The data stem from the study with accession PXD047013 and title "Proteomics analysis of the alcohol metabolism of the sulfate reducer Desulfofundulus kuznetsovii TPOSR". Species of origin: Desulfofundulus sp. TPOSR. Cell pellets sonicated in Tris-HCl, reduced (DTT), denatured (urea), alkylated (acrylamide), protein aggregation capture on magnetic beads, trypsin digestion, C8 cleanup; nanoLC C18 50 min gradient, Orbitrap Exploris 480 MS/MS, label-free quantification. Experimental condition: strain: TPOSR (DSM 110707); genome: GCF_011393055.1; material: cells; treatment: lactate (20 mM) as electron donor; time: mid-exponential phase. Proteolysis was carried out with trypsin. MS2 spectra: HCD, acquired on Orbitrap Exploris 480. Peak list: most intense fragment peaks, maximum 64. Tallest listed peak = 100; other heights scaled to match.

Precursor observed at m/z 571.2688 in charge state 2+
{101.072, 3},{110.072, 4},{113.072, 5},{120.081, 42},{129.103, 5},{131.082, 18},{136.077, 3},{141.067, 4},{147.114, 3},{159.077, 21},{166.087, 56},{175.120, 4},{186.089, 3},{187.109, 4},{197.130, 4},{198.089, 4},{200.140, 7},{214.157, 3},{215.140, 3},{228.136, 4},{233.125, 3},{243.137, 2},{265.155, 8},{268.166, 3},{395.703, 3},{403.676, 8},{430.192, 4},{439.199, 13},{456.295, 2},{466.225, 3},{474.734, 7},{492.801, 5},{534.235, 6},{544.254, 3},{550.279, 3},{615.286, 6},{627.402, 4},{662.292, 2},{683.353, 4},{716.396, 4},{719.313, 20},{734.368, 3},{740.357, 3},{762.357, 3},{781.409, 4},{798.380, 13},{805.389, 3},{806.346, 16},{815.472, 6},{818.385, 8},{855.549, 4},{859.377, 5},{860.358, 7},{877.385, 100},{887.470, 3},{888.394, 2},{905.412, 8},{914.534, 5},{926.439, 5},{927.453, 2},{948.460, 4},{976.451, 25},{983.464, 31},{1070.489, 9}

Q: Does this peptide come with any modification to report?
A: No reportable modification.

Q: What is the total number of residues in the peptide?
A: 10 residues.

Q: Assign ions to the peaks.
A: Imm-Q 101.072 | Imm-F 120.081 | a2 131.082 | b2-H2O 141.067 | b2 159.077 | y1 166.087 | int. GQ 186.089 | b3-H2O 198.089 | y2 265.155 | b8-H2O^2+ 430.192 | b8^2+ 439.199 | int. DRFD 534.235 | b6 615.286 | y5 683.353 | b7 762.357 | y6 798.380 | b8-H2O 859.377 | b8-NH3 860.358 | b8 877.385 | y7 926.439 | a9 948.460 | b9 976.451 | y8 983.464 | y9 1070.489

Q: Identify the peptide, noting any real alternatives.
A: ASGQDRFDVF (0.99)